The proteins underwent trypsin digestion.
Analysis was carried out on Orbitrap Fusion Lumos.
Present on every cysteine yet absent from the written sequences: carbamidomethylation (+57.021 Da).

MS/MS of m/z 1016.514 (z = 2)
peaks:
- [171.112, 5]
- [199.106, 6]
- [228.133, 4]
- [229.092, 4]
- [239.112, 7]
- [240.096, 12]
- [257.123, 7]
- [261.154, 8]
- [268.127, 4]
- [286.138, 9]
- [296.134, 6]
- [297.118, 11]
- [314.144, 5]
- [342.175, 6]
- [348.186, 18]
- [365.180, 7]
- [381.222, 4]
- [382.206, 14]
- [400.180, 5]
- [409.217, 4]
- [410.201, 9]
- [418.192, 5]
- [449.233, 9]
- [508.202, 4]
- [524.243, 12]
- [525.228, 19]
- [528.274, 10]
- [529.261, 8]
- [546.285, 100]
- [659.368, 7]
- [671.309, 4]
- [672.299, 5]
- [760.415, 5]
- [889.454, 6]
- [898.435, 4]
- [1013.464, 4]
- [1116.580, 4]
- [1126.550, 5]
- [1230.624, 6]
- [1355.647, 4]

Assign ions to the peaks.
546.285 → y5
525.228 → b5-17
348.186 → y3
524.243 → b5-18
240.096 → b2-17
297.118 → b3-17
528.274 → y5-18
410.201 → b4-17
449.233 → y4
286.138 → internal GID
261.154 → y2
529.261 → y5-17
239.112 → b2-18
659.368 → y6
257.123 → b2
199.106 → internal PT
342.175 → internal LNN
1230.624 → y11
889.454 → y8
296.134 → b3-18
760.415 → y7
672.299 → b6-17
1126.550 → b10-17
314.144 → b3
400.180 → internal PTSN
171.112 → internal GI
1355.647 → b12-18
671.309 → b6-18
898.435 → b8-18
229.092 → internal NN
228.133 → internal LN
409.217 → b4-18
1013.464 → b9-17
1116.580 → y10

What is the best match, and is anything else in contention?
QQGIDFLNNLETIPTSNK (prob. 99%)

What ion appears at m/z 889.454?
The ion y8 accounts for m/z 889.454: the last 8 residues (ETIPTSNK), charge 1+.

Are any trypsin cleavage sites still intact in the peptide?
It has none.

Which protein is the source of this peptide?
Pyridoxal-dependent decarboxylase (Fjoh_1514, A5FJS8), residues 21 to 38.

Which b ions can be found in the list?
b2 and b3.